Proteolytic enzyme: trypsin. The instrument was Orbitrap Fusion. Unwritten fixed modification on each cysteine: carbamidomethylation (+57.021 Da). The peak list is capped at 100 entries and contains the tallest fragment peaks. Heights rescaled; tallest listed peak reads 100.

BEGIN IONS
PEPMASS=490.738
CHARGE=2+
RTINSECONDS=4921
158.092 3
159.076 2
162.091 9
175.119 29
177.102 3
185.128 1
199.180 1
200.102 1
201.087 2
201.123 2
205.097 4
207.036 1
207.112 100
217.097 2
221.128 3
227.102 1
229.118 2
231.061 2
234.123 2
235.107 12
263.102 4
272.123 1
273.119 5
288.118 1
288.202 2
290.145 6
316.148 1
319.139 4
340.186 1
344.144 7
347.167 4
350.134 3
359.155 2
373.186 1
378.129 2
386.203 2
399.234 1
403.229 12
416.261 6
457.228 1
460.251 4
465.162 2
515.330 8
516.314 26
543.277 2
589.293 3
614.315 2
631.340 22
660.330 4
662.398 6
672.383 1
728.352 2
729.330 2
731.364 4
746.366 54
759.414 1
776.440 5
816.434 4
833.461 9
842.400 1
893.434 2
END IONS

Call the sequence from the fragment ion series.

The precursor's neutral mass is 979.461 Da, given m/z 490.738 and charge 2+.

y ions read from the C-terminal end; the starting point is water plus a proton (19.018):
y1 175.119: +156.101 = R
y2 290.145: +115.026 = D
y3 403.229: +113.084 = L/I
y4 516.314: +113.085 = L/I
y5 631.340: +115.026 = D
y6 746.366: +115.026 = D
y7 893.434: +147.068 = F
Between the last y ion and the whole peptide (MH+): 87.03 = S

b series | from N-terminus | start H+ (1.007):
b2 235.107: +234.100 = a gap consistent with A + Y, or F + S, or H + P
b3 350.134: +115.027 = D
b4 465.162: +115.028 = D

matched_peptide = SFDDLIDR; calculated_mass = 979.461 Da. These steps cannot tell L from I.

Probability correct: 99%
Identified fragments: y1-NH3 158.09 | y1 175.12 | int DL-CO 201.12 | a2 207.11 | b2-H2O 217.10 | int DL 229.12 | int DD 231.06 | b2 235.11 | int FD 263.10 | y2-NH3 273.12 | y2 290.15 | int DDL 344.14 | b3 350.13 | int FDD 378.13 | y3-NH3 386.20 | y3 403.23 | int DDLI 457.23 | b4 465.16 | y4 516.31 | y5-NH3 614.32 | y5 631.34 | y6-H2O 728.35 | y6 746.37 | y7 893.43
Probable co-eluting peptide: SAEALAAQAAEIGDR (3+, m/z 491.58): b2 159.08 | b3 288.12 | y3 347.17 | b4 359.16 | y4 460.25 | b6 543.28 | y5 589.29 | y6 660.33 | y7 731.36